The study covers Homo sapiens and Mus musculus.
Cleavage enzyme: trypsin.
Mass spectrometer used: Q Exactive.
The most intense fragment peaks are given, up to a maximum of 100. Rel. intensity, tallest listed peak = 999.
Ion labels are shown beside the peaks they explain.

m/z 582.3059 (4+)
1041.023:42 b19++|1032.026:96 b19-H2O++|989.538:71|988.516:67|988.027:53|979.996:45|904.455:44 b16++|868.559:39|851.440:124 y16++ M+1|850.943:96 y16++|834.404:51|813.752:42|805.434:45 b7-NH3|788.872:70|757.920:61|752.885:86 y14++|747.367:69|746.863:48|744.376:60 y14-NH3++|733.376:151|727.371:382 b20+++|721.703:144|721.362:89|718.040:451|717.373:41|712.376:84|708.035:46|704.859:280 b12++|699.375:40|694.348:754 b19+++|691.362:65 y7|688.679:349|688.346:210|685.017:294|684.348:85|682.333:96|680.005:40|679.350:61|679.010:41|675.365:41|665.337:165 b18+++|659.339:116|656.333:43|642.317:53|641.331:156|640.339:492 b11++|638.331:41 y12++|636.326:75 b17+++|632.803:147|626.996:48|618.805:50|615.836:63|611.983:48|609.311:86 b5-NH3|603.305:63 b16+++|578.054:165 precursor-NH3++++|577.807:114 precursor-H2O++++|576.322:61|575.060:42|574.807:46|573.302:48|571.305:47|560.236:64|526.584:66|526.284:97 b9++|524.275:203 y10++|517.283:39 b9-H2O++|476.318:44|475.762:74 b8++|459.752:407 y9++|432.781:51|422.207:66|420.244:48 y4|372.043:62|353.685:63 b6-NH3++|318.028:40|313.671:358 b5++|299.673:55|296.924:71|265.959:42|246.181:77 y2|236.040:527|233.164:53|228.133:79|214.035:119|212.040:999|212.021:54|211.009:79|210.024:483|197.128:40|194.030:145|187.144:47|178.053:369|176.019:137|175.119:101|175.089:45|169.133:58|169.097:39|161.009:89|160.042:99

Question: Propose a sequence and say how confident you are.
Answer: SRRPEPVQTLDEARDGVSSVK
Conf.: firm

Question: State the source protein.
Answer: WD repeat domain-containing protein 83 (WDR83, Q9BRX9, Homo sapiens), residues 140 to 160.